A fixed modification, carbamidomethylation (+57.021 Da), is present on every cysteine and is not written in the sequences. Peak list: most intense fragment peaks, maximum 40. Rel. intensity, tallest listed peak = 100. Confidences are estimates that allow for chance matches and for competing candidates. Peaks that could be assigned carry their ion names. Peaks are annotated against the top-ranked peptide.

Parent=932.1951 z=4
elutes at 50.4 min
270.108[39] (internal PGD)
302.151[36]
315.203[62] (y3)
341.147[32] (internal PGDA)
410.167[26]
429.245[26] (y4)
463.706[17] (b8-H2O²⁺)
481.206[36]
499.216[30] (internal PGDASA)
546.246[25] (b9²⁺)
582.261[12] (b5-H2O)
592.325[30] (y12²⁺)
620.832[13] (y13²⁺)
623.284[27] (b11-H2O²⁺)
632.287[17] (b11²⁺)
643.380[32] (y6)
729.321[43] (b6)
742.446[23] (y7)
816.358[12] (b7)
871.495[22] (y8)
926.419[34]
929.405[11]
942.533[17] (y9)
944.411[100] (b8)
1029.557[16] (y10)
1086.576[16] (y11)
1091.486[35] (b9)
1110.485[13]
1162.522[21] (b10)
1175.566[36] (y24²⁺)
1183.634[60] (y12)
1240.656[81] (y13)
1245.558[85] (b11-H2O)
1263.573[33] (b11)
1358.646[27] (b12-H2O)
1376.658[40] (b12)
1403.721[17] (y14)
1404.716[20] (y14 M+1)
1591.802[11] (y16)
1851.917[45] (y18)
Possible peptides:
#1 HIAS(fo)YESQFATLPGDASAPYSTYGPGSAEVTLNPAK - very likely
Modified residues: formylation on S4; Elemental formula: C166H245N41O57; Calculated monoisotopic mass: 3724.7533 Da; Precursor error: -0.5 ppm; Protein: Elongation factor 1-beta (FUG_LOCUS257877, A0A2H3FTD3); Residues: 59-94; Protein's organism: Gibberella zeae; Measured neutral mass: 3724.751 Da

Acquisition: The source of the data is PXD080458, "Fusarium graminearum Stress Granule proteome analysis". Biological source: Fusarium graminearum. Recorded for this sample: extract: stress granule-enriched fraction. Cleavage enzyme: trypsin. MS used: Q Exactive.